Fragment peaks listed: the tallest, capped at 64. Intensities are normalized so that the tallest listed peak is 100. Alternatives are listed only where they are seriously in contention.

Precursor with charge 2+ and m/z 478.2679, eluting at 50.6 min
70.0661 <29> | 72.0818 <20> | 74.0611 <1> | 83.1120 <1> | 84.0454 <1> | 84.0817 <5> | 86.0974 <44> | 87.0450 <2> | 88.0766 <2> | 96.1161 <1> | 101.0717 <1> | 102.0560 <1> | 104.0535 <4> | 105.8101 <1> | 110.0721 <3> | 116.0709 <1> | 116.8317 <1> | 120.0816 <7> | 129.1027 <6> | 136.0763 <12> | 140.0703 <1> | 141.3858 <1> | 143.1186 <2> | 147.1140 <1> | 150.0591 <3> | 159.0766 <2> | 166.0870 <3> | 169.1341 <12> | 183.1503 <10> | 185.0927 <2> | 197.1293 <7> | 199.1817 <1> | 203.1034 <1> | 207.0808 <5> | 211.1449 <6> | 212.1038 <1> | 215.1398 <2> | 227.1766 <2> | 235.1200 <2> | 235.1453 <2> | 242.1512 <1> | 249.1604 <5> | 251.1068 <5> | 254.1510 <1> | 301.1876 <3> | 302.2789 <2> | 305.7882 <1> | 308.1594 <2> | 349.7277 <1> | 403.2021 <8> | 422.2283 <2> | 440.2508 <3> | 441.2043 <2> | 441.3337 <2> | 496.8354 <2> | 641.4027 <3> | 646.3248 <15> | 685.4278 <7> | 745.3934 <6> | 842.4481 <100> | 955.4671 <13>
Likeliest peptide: LPVDKPVGM
Probability: 99%
Modified residues: none
Precursor error: +0.4 ppm
Matched intensity: 71%
Bond coverage: 6 of 8
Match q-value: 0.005
Protein match: Amyloid beta precursor protein binding family B member 2 (APBB2, Q92870)
Protein's organism: Homo sapiens
Explained peaks: 150.0591 = y1, 207.0808 = y2, 403.2021 = y4, 646.3248 = y6, 745.3934 = y7, 842.4481 = y8, 211.1449 = b2, 183.1503 = a2, 169.1341 = PV-CO internal, 197.1293 = PV internal, 254.1510 = PVG internal, 440.2508 = PVDK internal, 70.0661 = imm(P), 72.0818 = imm(V), 84.0817 = imm(K-NH3), 86.0974 = imm(L/I), 104.0535 = imm(M)

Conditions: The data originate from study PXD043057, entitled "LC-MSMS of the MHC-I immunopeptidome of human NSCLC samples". In terms of species, the sample is from Homo sapiens. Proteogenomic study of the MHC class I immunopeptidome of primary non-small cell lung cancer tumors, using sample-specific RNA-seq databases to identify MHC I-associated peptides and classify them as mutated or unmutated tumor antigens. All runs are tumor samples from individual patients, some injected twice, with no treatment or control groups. Conditions of this sample: material: lung tumor tissue; clinical group: non-small cell lung carcinoma; extract: MHC class I immunoprecipitation (W6/32), eluted peptides. The peptides went into the measurement without being digested by a protease. These spectra were measured on orbitrap.